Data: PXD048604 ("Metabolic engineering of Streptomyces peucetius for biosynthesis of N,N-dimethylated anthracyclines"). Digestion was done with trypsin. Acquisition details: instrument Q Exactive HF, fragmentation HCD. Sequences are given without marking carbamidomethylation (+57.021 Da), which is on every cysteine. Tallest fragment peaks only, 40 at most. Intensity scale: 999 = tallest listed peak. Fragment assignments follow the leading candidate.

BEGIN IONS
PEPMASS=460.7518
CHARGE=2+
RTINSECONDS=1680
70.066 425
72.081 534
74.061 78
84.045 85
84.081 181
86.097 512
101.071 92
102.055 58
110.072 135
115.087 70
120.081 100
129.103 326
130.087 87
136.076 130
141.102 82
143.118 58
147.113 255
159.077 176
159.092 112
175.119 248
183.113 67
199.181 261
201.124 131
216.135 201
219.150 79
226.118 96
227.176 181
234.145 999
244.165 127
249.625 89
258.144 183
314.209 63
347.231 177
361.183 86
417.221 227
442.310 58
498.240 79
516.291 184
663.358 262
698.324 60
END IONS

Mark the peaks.
y1 (175.119), y4 (417.221), y5 (516.291), y6 (663.358), b2 (159.077), b3 (258.144), a1 (74.061), imm. V (72.081), imm. F (120.081)

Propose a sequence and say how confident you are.
TGVFVGNAR
Confidence: 0.99
Alternatives: none close